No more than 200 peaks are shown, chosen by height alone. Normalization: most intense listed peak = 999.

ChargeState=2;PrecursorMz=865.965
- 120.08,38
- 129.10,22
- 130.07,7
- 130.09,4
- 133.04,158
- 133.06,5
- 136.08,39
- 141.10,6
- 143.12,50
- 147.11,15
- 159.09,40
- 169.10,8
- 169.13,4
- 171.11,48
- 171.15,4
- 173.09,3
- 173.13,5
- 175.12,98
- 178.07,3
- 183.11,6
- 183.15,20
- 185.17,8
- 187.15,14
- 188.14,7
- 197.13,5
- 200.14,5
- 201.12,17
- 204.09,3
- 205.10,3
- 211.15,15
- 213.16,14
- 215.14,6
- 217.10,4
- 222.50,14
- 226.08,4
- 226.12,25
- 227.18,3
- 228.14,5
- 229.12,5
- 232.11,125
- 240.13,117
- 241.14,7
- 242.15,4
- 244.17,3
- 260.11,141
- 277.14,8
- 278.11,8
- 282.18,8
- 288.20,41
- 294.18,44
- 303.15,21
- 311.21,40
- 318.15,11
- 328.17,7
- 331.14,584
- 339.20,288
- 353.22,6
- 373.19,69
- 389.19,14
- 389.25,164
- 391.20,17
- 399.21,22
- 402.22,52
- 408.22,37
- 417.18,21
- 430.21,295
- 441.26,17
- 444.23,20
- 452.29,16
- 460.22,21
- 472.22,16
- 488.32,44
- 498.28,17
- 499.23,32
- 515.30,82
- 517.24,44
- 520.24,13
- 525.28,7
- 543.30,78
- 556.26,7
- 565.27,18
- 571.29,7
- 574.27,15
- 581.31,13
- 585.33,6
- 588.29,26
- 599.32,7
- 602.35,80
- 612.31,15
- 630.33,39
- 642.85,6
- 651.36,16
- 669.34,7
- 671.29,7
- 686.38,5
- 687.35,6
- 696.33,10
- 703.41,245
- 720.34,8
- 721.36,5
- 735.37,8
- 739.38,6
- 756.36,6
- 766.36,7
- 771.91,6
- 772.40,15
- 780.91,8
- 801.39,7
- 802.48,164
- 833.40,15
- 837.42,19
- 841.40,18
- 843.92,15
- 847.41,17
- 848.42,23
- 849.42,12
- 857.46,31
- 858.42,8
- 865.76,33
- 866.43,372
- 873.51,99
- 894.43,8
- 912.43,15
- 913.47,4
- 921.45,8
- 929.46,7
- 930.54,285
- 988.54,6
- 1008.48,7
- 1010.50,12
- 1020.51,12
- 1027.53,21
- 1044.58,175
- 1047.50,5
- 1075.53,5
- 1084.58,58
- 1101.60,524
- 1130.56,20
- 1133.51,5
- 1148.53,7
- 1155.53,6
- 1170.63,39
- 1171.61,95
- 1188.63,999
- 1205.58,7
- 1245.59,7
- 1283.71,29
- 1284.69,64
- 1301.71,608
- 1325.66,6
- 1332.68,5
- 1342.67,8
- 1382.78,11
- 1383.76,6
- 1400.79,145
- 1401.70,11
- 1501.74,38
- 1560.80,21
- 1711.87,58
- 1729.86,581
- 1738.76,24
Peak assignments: {"175.12": "y1", "288.20": "y2", "389.25": "y3", "488.32": "y4", "703.41": "y6", "802.48": "y7", "873.51": "y8", "930.54": "y9", "1044.58": "y10", "1101.60": "y11", "1188.63": "y12", "1301.71": "y13", "651.36": "y13^2", "1400.79": "y14", "1560.80": "y15", "780.91": "y15^2", "171.11": "b2", "331.14": "b3", "430.21": "b4", "543.30": "b5", "630.33": "b6", "687.35": "b7", "801.39": "b8", "929.46": "b10", "1342.67": "b14", "686.38": "y6-NH3", "1084.58": "y11-NH3", "1170.63": "y12-H2O", "1171.61": "y12-NH3", "1283.71": "y13-H2O", "1284.69": "y13-NH3", "642.85": "y13-NH3^2", "1382.78": "y14-H2O", "1383.76": "y14-NH3", "771.91": "y15-H2O^2", "772.40": "y15-NH3^2", "612.31": "b6-H2O", "669.34": "b7-H2O", "912.43": "b10-NH3", "1010.50": "b11-H2O", "143.12": "a2", "303.15": "a3", "402.22": "a4", "515.30": "a5", "857.46": "precursor-NH3^2", "173.13": "int(LS-CO)", "183.11": "int(LS-H2O)", "185.17": "int(VL-CO)", "187.15": "int(TI-CO)", "197.13": "int(TI-H2O)", "201.12": "int(LS)", "213.16": "int(VL)", "215.14": "int(TI)", "228.14": "int(GAV)", "232.11": "int(C(cam)V-CO)", "260.11": "int(C(cam)V)", "373.19": "int(IC(cam)V)", "460.22": "int(C(cam)VLS)", "133.04": "imm(C(cam))"}
Possible peptides: {"GIC(cam)VLSGNGAVTNVTIR": "99%"}
Modifications: carbamidomethylation on C3 | Calculated monoisotopic mass: 1729.9145 Da | Share of listed intensity explained: 68% | Precursor neutral mass: 1729.915 Da

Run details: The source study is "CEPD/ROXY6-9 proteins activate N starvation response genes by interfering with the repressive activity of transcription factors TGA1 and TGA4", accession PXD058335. The sample was prepared from Arabidopsis thaliana. The sample: strain: Col-0; material: root; treatment: biotin 150 µM, 1 h; extract: streptavidin pull-down of biotinylated proteins. The proteins were cleaved with trypsin. The spectra were recorded on Q Exactive HF. Where isotope peaks gave a fragment's charge, it was converted to its singly charged m/z.